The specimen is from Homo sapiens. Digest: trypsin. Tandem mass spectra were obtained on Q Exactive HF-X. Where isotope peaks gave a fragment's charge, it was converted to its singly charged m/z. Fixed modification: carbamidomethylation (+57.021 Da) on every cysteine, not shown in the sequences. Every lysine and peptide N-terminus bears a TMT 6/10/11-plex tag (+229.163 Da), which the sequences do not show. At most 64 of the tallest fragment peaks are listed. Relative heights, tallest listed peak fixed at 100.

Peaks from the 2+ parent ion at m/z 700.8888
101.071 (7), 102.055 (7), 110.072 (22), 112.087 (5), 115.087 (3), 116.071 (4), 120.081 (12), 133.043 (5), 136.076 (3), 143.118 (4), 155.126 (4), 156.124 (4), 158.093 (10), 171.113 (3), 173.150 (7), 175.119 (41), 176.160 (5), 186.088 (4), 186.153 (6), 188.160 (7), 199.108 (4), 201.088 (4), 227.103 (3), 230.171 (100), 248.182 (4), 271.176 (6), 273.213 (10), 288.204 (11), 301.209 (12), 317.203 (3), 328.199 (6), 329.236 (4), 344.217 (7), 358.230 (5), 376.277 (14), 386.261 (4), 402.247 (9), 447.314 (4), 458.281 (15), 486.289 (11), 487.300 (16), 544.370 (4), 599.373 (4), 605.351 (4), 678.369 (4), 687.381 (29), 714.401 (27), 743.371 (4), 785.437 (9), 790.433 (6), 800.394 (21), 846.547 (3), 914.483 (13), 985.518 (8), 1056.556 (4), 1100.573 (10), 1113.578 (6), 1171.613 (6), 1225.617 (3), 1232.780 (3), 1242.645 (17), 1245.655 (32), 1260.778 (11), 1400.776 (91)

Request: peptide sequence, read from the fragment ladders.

The precursor appears at m/z 700.8888 with charge 2+; its neutral mass is 1399.763 Da.

y series | from C-terminus | start H2O + H+ (19.018):
y1 175.119: +156.101 = R
y2 288.204: +113.085 = L/I
y(n) 487.300: +199.096 = a gap that fits A + Q (order open)
y(n) 687.381: +200.081 = a gap that fits A + E (order open)
y(n) 1100.573: +413.192 = a gap of unknown composition
From the last y ion to the whole peptide (MH+): 300.20 = A with the terminal +229.16

With a proton (1.007) as the starting point, the b ladder from the N-terminus reads:
b1 301.209: +300.202 = A with the terminal +229.16
b2 358.230: +57.021 = G
b3 486.289: +128.059 = Q
b4 599.373: +113.084 = L/I
b5 714.401: +115.028 = D
b6 785.437: +71.036 = A
b7 914.483: +129.046 = E
b8 985.518: +71.035 = A
b9 1056.556: +71.038 = A
b10 1113.578: +57.022 = G
Last b ion to whole peptide (MH+, less water): 269.18 = a gap that fits L/I + R (order open)

Match: AGQLDAEAAGLR, calculated mass 1399.762 Da. The mass differences alone cannot distinguish L from I.

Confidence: 0.99
Identified fragments: 101.071 immonium Q | 102.055 immonium E | 112.087 immonium R-NH3 | 158.093 y_1-NH3 | 175.119 y_1 | 230.171 intact tag | 271.176 y_2-NH3 | 273.213 a_1 | 288.204 y_2 | 301.209 b_1 | 328.199 y_3-NH3 | 358.230 b_2 | 486.289 b_3 | 487.300 y_5 | 599.373 b_4 | 687.381 y_7 | 714.401 b_5 | 785.437 b_6 | 914.483 b_7 | 985.518 b_8 | 1056.556 b_9 | 1100.573 y_11 | 1113.578 b_10 | 1400.776 precursor